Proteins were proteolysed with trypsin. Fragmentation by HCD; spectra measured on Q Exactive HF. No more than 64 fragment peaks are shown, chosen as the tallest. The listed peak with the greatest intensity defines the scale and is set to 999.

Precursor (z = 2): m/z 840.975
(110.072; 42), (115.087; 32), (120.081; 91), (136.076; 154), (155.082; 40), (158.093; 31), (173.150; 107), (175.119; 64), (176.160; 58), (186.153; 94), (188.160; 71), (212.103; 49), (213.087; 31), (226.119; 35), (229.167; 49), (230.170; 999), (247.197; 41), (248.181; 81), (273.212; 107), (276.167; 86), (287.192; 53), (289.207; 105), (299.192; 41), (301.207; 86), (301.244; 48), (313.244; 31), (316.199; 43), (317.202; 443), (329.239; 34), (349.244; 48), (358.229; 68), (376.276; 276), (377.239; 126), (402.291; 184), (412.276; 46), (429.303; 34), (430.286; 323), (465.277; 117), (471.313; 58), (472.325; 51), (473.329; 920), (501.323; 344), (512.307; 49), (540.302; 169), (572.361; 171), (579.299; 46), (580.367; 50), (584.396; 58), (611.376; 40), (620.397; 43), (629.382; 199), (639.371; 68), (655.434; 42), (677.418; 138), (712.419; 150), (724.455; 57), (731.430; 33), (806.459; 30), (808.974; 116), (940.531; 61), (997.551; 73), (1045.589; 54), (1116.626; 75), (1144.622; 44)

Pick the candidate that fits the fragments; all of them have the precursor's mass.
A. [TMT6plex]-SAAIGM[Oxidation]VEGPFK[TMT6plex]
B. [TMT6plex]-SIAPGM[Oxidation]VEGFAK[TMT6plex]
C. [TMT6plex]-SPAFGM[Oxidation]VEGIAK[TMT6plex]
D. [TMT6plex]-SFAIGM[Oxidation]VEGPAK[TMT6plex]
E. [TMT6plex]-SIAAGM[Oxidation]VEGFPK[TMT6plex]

Candidate E.

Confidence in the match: confident
Identified fragments:
  120.081 imm F
  230.170 cleaved tag
  289.207 a1+
  317.202 b1+
  376.276 y1+
  402.291 a2+
  412.276 b2-H2O+
  430.286 b2+
  473.329 y2+
  501.323 b3+
  572.361 b4+
  611.376 b5-H2O+
  620.397 y3+
  629.382 b5+
  677.418 y4+
  712.419 b6-CH4SO+
  806.459 y5+
  808.974 prec-CH4SO++
  940.531 b8-CH4SO+
  997.551 b9-CH4SO+
  1045.589 y8-CH4SO+
  1116.626 y9-CH4SO+
  1144.622 b10-CH4SO+